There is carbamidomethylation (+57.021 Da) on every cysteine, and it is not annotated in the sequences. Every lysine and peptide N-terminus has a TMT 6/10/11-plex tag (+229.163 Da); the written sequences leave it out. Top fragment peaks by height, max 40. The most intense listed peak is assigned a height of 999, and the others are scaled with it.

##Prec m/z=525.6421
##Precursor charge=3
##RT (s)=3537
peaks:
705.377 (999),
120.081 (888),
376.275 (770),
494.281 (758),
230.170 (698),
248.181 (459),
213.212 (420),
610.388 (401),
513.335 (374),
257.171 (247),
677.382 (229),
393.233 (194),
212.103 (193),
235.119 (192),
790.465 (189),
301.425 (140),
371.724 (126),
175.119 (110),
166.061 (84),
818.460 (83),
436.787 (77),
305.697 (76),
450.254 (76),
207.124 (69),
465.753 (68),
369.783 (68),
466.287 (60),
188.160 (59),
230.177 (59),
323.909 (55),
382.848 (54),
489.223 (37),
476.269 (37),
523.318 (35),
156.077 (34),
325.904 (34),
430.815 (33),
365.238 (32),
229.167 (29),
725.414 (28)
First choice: YTPNIFPHK
Assignment confidence: near certain, 99%
Other possibilities: nothing close
Chemical formula: C70[13C]8H117N15[15N]2O17; Calculated monoisotopic mass: 1573.9022 Da; Share of listed intensity explained: 76%; Backbone bonds with an ion: 7 of 8; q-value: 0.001; Measured neutral mass: 1573.904 Da; Residues whose order the peaks leave open: P3-N4
Identified fragments: 376.275 (y1 +K) | 513.335 (y2 +H) | 257.171 (y2^2) | 610.388 (y3 +P) | 305.697 (y3^2) | 393.233 (b1 +Y) | 494.281 (b2 +T) | 705.377 (b4 +PN) | 818.460 (b5 +I) | 476.269 (b2-18) | 365.238 (a1) | 466.287 (a2) | 677.382 (a4) | 790.465 (a5) | 207.124 (int. PH-28) | 212.103 (int. PN) | 235.119 (int. PH) | 120.081 (imm. F) | 230.170 (intact tag)

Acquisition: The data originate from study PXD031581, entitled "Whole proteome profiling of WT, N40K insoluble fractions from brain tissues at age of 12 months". Sample from Mus musculus. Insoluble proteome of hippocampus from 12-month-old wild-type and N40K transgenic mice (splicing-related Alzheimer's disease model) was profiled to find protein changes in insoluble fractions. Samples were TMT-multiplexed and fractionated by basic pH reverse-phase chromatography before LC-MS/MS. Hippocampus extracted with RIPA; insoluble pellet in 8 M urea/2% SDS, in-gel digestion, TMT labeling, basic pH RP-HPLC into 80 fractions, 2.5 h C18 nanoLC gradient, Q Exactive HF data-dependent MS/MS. Experimental condition: run type: fraction series; material: hippocampus; time: 12 months of age; extract: RIPA-insoluble fraction (8 M urea, 2% SDS); tmt mix: wild type and N40K transgenic; fraction: 29. Digestion of the proteins employed trypsin. Instrument = Q Exactive HF; fragmentation = HCD.